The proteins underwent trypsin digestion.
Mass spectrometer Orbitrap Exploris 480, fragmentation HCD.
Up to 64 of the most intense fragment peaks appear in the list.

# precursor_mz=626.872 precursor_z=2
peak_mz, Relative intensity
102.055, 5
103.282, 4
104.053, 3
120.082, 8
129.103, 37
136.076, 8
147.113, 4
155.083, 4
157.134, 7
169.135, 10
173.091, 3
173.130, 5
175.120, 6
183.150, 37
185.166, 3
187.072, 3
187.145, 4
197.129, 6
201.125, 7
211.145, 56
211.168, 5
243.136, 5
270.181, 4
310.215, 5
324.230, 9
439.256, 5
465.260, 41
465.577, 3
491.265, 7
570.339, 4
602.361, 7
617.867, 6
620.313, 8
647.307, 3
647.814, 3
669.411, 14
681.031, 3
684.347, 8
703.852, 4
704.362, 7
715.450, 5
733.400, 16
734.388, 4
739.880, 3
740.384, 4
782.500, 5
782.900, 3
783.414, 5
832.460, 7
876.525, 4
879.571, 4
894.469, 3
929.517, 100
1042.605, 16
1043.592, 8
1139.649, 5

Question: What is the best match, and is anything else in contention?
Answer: LPLPVIENMVK, 99%

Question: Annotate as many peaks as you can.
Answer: 102.06 imm(E) | 104.05 imm(M) | 129.10 y1-H2O | 147.11 y1 | 169.14 int(PV-CO) | 183.15 a2 | 197.13 int(PV) | 211.15 b2 | 243.14 int(IE) | 310.22 int(LPV) | 324.23 b3 | 439.26 int(PVIE) | 465.26 y8(2+) | 491.27 y4 | 570.34 y10(2+) | 617.87 parent-H2O(2+) | 620.31 y5 | 684.35 int(PVIENM) | 733.40 y6 | 832.46 y7 | 876.53 b8 | 929.52 y8 | 1042.61 y9 | 1139.65 y10

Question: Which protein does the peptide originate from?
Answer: DNA integrity scanning protein DisA (disA, A0A1M6MKQ6, Desulfofundulus thermosubterraneus), residues 295 to 305.

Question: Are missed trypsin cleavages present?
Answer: None present.

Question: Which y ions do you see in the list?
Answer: y1, y4, y5, y6, y7, y8, y9 and y10.

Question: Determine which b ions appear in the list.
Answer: b2, b3 and b8.